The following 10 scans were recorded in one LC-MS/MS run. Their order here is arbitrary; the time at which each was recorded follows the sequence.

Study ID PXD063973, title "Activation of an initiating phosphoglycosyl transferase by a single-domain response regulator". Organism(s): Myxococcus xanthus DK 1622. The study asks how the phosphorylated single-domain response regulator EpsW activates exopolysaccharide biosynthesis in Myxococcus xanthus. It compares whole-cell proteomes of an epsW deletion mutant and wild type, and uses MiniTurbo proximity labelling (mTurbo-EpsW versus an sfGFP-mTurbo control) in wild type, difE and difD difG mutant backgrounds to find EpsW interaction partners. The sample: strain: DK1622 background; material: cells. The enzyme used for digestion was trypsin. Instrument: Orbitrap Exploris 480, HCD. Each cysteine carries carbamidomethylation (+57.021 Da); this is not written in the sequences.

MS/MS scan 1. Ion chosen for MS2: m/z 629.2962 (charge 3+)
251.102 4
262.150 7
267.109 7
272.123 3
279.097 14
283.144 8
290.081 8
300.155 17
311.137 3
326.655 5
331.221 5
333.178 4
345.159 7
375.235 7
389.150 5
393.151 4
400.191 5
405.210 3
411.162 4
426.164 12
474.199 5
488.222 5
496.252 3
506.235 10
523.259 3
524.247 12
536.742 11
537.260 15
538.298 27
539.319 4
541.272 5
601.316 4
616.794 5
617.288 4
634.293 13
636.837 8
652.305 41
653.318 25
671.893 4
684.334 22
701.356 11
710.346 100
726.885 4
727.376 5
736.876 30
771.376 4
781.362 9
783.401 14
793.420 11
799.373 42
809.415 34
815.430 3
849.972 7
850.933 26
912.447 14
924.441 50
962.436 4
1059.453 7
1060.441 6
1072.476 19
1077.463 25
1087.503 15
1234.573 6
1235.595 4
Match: EHGSIQFYDVGDYLSR - confident, 99%
Annotation: 251.10 (int(YD-CO)) | 262.15 (y2) | 267.11 (b2) | 272.12 (int(DVG)) | 279.10 (int(YD)) | 283.14 (int(FY-CO)) | 311.14 (int(FY)) | 326.66 (b6²⁺) | 375.24 (y3) | 393.15 (b4-H2O) | 400.19 (b7²⁺) | 405.21 (y7²⁺) | 411.16 (b4) | 426.16 (int(FYD)) | 496.25 (a5) | 506.24 (b5-H2O) | 524.25 (b5) | 538.30 (y4) | 634.29 (b6-H2O) | 652.31 (b6) | 710.35 (y6) | 771.38 (a7) | 781.36 (b7-H2O) | 799.37 (b7) | 809.42 (y7) | 924.44 (y8) | 962.44 (b8) | 1059.45 (b9-H2O) | 1060.44 (b9-NH3) | 1077.46 (b9) | 1087.50 (y9) | 1234.57 (y10)
Retention time: 28.7 min

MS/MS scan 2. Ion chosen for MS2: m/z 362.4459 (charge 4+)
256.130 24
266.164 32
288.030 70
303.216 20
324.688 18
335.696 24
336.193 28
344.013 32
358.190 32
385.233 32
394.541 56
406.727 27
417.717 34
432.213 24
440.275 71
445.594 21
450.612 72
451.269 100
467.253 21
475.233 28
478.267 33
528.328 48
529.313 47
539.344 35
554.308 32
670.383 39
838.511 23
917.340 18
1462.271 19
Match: KHPEADVMVHKR - confident, 99%
Annotation: 266.16 (b2) | 303.22 (y2) | 335.70 (y5²⁺) | 358.19 (precursor-NH3⁴⁺) | 385.23 (y6²⁺) | 394.54 (y10³⁺) | 440.28 (y3) | 475.23 (b4-NH3) | 478.27 (y8²⁺) | 539.34 (y4) | 670.38 (y5)
Retention time: 8.4 min

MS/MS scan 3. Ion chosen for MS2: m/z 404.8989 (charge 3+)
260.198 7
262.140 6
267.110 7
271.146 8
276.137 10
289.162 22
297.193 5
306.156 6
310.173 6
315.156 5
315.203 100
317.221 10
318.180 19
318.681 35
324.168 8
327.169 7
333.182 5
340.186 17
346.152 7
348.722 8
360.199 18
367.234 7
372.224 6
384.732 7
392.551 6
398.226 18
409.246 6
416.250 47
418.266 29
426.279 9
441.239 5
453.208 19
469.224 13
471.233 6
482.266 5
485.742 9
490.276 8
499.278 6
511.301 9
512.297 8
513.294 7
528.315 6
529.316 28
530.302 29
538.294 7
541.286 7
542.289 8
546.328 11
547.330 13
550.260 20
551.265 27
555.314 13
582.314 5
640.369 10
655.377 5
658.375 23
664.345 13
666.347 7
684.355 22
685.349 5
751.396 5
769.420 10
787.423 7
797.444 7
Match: SKPIEELTPAK - confident, 99%
Annotation: 297.19 (y3-H2O) | 315.20 (y3) | 340.19 (int(PIE)) | 409.25 (b4-NH3) | 416.25 (y4) | 426.28 (b4) | 441.24 (b8-NH3²⁺) | 490.28 (y9-H2O²⁺) | 499.28 (y9²⁺) | 538.29 (b5-NH3) | 555.31 (b5) | 582.31 (int(PIEEL)) | 640.37 (y6-H2O) | 658.38 (y6) | 666.35 (b6-H2O) | 684.36 (b6) | 769.42 (y7-H2O) | 787.42 (y7) | 797.44 (b7)
Likely interfering peptide: SVHEPLQTGIK, 3+, precursor 403.56. Ions: 260.20 (y2) | 317.22 (y3) | 324.17 (b3) | 418.27 (y4) | 453.21 (b4) | 546.33 (y5) | 550.26 (b5)
Retention time: 14.6 min

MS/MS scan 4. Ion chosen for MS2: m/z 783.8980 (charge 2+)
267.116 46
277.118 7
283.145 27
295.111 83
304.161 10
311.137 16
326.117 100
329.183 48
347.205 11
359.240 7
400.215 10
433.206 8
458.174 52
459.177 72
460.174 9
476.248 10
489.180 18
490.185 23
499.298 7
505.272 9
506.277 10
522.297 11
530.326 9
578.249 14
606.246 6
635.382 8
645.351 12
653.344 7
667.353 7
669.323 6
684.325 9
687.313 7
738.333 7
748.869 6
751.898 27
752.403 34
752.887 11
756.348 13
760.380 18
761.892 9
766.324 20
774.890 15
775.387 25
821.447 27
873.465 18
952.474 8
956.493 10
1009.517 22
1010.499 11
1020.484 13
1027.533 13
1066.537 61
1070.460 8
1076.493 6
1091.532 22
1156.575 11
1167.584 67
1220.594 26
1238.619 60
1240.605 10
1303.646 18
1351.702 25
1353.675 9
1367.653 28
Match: AKFEAM(+15.99)IDDLIER - confident, 99%
Annotation: 304.16 (y2) | 347.21 (b3) | 400.22 (y3-NH3) | 476.25 (b4) | 530.33 (y4) | 645.35 (y5) | 684.33 (y11²⁺) | 760.38 (y6) | 774.89 (precursor-H2O²⁺) | 775.39 (precursor-NH3²⁺) | 873.47 (y7) | 956.49 (y8-CH4SO) | 1020.48 (y8) | 1027.53 (y9-CH4SO) | 1091.53 (y9) | 1156.58 (y10-CH4SO) | 1220.59 (y10) | 1303.65 (y11-CH4SO) | 1367.65 (y11)
Retention time: 26.8 min

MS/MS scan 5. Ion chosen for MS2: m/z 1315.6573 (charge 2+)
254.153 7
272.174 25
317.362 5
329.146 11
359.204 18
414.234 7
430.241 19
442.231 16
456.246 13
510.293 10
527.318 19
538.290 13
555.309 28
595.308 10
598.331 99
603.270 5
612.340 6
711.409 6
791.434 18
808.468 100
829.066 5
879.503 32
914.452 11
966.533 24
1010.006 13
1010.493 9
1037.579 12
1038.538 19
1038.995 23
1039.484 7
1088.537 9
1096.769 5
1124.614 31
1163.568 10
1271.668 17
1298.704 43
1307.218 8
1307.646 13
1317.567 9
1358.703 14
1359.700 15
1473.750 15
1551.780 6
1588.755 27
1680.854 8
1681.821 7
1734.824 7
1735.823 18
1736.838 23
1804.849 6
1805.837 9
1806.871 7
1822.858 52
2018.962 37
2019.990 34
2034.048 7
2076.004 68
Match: LLDNVGPVSFDDSFSASAPLPAASPR - confident, 99%
Annotation: 272.17 (y2) | 329.15 (int(DNV)) | 359.20 (y3) | 430.24 (y4) | 442.23 (int(LDNV)) | 456.25 (b4) | 527.32 (a5) | 538.29 (b5-NH3) | 555.31 (b5) | 595.31 (b6-NH3) | 598.33 (y6) | 612.34 (b6) | 711.41 (y7) | 791.43 (b8-NH3) | 808.47 (b8) | 879.50 (y9) | 966.53 (y10) | 1010.01 (y20²⁺) | 1037.58 (y11) | 1124.61 (y12) | 1271.67 (y13) | 1358.70 (y14) | 1359.70 (y14 iso1) | 1473.75 (y15) | 1588.76 (y16) | 1735.82 (y17) | 1736.84 (y17 iso1) | 1804.85 (b18-H2O) | 1805.84 (b18-NH3) | 1822.86 (b18) | 2018.96 (y20) | 2076.00 (y21)
Retention time: 34.9 min

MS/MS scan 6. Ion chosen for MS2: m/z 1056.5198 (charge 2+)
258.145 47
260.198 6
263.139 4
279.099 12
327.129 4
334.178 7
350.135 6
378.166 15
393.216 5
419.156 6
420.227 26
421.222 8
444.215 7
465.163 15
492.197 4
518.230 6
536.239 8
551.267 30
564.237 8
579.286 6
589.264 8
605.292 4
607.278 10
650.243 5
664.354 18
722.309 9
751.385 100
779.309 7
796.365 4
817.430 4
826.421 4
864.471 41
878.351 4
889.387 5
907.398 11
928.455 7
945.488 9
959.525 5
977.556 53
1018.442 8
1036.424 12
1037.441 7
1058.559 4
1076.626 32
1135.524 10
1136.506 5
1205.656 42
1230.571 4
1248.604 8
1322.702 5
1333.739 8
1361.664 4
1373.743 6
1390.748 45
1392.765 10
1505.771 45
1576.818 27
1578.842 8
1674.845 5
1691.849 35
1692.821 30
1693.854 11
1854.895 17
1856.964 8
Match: SAVYDADGQEVLISLMCIK - confident, 99%
Annotation: 258.15 (b3) | 260.20 (y2) | 263.14 (int(VY)) | 279.10 (int(YD)) | 334.18 (int(AVY)) | 350.14 (int(YDA)) | 378.17 (int(VYD)) | 420.23 (y3) | 465.16 (int(YDAD)) | 492.20 (int(SLMC)) | 518.23 (b5-H2O) | 536.24 (b5) | 551.27 (y4) | 589.26 (b6-H2O) | 607.28 (b6) | 664.35 (y5) | 722.31 (b7) | 751.39 (y6) | 779.31 (b8) | 864.47 (y7) | 977.56 (y8) | 1036.42 (b10) | 1076.63 (y9) | 1205.66 (y10) | 1230.57 (b12-H2O) | 1333.74 (y11) | 1361.66 (b13) | 1373.74 (y12-NH3) | 1390.75 (y12) | 1505.77 (y13) | 1576.82 (y14) | 1691.85 (y15) | 1692.82 (b16) | 1854.90 (y16)
Retention time: 39.2 min

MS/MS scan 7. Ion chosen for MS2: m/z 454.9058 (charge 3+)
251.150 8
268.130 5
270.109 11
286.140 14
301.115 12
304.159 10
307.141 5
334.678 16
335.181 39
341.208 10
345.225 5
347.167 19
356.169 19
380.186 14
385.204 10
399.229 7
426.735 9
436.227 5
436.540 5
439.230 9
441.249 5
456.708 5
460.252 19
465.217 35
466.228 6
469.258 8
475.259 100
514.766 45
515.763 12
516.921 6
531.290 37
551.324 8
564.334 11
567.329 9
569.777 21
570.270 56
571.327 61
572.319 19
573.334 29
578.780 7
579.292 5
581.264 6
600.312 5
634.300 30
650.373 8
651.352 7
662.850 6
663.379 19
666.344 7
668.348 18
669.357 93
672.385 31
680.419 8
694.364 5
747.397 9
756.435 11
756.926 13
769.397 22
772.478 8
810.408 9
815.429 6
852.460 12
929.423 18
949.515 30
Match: ADNIPGDLKYTR - confident, 99%
Annotation: 301.12 (b3) | 426.74 (y7²⁺) | 439.23 (y3) | 475.26 (y8²⁺) | 567.33 (y4) | 663.38 (y5-NH3) | 680.42 (y5) | 852.46 (y7) | 949.52 (y8)
Likely interfering peptide: GFQVCTHAIGDR, 3+, precursor 454.22. Ions: 347.17 (y3) | 460.25 (y4) | 531.29 (y5) | 668.35 (y6) | 769.40 (y7) | 929.42 (y8)
Retention time: 17.1 min

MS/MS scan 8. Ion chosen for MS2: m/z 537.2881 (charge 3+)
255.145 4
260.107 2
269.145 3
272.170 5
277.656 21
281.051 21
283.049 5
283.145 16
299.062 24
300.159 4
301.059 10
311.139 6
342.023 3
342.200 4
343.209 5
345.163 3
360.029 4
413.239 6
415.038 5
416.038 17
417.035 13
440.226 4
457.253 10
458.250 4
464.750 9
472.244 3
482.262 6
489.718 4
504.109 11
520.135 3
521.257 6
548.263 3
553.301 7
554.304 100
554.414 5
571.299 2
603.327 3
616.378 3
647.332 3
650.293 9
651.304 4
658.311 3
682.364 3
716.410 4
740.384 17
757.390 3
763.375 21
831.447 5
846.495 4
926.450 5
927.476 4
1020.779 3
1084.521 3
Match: LVEALSAWWPNAPR - confident, 99%
Annotation: 255.15 (y2-NH3) | 269.15 (y5-NH3²⁺) | 272.17 (y2) | 277.66 (y5²⁺) | 342.20 (b3) | 343.21 (y3) | 413.24 (b4) | 440.23 (y4-NH3) | 457.25 (y4) | 554.30 (y5) | 740.38 (y6) | 926.45 (y7) | 1084.52 (y9)
Retention time: 35.5 min

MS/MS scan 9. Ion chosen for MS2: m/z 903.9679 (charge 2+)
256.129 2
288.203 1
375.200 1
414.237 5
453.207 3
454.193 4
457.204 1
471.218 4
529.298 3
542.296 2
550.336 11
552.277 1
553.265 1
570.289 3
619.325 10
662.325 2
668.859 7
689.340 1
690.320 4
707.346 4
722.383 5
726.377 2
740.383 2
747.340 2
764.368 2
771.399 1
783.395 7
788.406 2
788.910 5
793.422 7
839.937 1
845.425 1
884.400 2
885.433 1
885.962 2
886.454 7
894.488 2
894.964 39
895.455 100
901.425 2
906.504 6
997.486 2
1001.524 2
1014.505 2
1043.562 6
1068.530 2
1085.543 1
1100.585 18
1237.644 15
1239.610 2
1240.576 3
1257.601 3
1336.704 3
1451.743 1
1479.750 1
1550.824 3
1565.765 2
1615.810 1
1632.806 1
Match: QINDVHGHLAGDYVLR - confident, 99%
Annotation: 288.20 (y2) | 453.21 (b4-H2O) | 454.19 (b4-NH3) | 471.22 (b4) | 542.30 (a5) | 550.34 (y4) | 552.28 (b5-H2O) | 553.27 (b5-NH3) | 570.29 (b5) | 619.33 (y11²⁺) | 668.86 (y12²⁺) | 689.34 (b6-H2O) | 690.32 (b6-NH3) | 707.35 (b6) | 722.38 (y6) | 726.38 (y13²⁺) | 747.34 (b7-NH3) | 764.37 (b7) | 783.40 (y14²⁺) | 793.42 (y7) | 839.94 (y15²⁺) | 884.40 (b8-NH3) | 894.96 (precursor-H2O²⁺) | 895.46 (precursor-NH3²⁺) | 901.43 (b8) | 906.50 (y8) | 997.49 (b9-NH3) | 1014.51 (b9) | 1043.56 (y9) | 1068.53 (b10-NH3) | 1085.54 (b10) | 1100.59 (y10) | 1237.64 (y11) | 1240.58 (b12-NH3) | 1257.60 (b12) | 1336.70 (y12) | 1451.74 (y13) | 1632.81 (b15)
Retention time: 18.8 min

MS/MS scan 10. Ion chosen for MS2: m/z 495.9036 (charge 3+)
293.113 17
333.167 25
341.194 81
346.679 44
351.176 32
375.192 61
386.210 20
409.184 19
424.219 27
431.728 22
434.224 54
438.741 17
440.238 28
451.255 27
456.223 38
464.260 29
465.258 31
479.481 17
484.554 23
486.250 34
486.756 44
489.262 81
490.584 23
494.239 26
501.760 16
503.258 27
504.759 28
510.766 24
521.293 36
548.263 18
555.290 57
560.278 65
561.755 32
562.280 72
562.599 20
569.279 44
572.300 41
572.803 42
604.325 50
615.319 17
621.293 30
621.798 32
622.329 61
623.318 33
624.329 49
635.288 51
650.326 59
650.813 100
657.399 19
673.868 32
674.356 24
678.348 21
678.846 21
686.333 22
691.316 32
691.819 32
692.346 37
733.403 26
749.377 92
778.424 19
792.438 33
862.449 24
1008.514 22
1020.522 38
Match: NAYEETKFQAER - confident, 99%
Annotation: 431.73 (y7-NH3²⁺) | 440.24 (y7²⁺) | 503.26 (y4) | 504.76 (y8²⁺) | 560.28 (y9-H2O²⁺) | 569.28 (y9²⁺) | 650.33 (y5) | 650.81 (y10²⁺) | 686.33 (y11²⁺) | 778.42 (y6) | 862.45 (y7-NH3) | 1008.51 (y8)
Retention time: 13.2 min